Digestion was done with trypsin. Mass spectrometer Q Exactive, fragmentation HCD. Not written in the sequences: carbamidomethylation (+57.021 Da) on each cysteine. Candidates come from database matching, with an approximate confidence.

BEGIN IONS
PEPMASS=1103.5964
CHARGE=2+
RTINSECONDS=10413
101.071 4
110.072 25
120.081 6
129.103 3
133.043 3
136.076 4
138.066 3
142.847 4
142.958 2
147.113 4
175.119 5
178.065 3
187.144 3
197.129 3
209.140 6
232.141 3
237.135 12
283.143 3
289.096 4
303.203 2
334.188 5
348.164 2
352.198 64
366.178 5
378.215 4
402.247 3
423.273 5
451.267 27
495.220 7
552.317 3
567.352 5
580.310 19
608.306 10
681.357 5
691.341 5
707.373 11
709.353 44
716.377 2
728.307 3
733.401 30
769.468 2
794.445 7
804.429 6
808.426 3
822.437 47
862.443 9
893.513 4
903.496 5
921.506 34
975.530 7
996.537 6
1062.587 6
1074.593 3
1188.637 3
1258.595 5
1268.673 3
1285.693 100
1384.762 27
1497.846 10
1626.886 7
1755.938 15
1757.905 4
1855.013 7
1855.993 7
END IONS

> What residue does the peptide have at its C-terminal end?
Arginine (R)

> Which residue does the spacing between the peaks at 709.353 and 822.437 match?
The gap is 113.084, which matches leucine or isoleucine (L/I), residue mass 113.084.

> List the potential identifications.
- TLHVEEIVPNVIEPSFGIGR [99%]

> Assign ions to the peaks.
1285.693 [y12], 352.198 [b3], 822.437 [b7], 709.353 [b6], 921.506 [b8], 733.401 [y7], 451.267 [b4], 1384.762 [y13], 110.072 [Imm-H], 580.310 [b5], 1755.938 [y16], 237.135 [int HV], 1497.846 [y14], 862.443 [y8], 1626.886 [y15], 975.530 [y9], 495.220 [int HVEE], 794.445 [a7], 1855.013 [y17], 996.537 [y18^2], 209.140 [int HV-28], 804.429 [b7-18], 120.081 [Imm-F], 423.273 [a4], 903.496 [b8-18], 681.357 [a6], 334.188 [b3-18], 175.119 [y1], 691.341 [b6-18], 366.178 [int HVE], 893.513 [a8], 402.247 [y4], 1188.637 [y11], 187.144 [a2], 232.141 [y2], 1268.673 [y12-17], 197.129 [b2-18], 1074.593 [y10], 552.317 [a5], 716.377 [y7-17]

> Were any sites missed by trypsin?
Zero.